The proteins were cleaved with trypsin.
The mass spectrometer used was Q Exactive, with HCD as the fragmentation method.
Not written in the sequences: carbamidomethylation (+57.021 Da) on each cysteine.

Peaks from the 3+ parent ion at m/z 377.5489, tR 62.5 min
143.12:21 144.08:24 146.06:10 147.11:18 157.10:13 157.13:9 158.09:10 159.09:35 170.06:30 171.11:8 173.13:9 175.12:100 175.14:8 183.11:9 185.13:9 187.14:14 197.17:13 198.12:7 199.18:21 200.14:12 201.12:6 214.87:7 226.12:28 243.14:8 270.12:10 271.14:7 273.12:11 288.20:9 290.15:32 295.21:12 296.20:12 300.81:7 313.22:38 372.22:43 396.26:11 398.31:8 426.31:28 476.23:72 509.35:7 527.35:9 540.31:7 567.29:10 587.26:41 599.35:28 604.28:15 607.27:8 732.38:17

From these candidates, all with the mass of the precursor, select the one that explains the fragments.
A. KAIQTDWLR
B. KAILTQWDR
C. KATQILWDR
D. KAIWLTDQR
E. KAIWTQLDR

B, peptide KAILTQWDR.

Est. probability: 0.99
What each peak is:
175.12  y1
290.15  y2
476.23  y3
604.28  y4
200.14  b2
313.22  b3
426.31  b4
527.35  b5
158.09  y1-17
273.12  y2-17
587.26  y4-17
183.11  b2-17
295.21  b3-18
296.20  b3-17
398.31  a4
157.13  internal AI-28
185.13  internal AI
159.09  W immonium